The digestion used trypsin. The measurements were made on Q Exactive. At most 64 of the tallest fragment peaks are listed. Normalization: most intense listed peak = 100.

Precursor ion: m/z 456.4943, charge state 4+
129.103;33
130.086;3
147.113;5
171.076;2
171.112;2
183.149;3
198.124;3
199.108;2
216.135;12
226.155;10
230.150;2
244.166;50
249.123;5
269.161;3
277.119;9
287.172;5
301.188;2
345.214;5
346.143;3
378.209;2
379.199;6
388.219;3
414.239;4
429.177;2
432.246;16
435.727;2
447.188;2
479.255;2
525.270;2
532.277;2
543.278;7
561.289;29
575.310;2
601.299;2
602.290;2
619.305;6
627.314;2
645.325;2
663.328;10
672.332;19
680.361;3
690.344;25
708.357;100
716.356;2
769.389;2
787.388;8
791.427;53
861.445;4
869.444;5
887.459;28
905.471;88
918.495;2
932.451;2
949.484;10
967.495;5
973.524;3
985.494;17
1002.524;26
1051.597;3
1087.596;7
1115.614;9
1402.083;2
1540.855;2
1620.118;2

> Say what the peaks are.
147.11: y1 +K, 244.17: y2 +P, 345.21: y3 +T, 432.25: y4 +S, 561.29: y5 +E, 708.36: y6 +F, 918.50: y8 +PL, 216.14: b2 +SK, 287.17: b3 +A, 663.33: b7, 791.43: b8 +K, 905.47: b9 +N, 1002.52: b10 +P, 1115.61: b11 +L, 129.10: y1-H2O, 130.09: y1-NH3, 226.16: y2-H2O, 414.24: y4-H2O, 543.28: y5-H2O, 690.34: y6-H2O, 198.12: b2-H2O, 199.11: b2-NH3, 269.16: b3-H2O, 645.33: b7-H2O, 887.46: b9-H2O, 985.49: b10-NH3, 230.15: int. TK, 249.12: int. FE-CO, 277.12: int. FE, 388.22: int. KAST

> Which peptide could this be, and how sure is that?
SKASTSTKNPLFESTPK (0.99)

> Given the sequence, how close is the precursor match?
Calculation gives m/z 456.4941, hence an error of +0.5 ppm.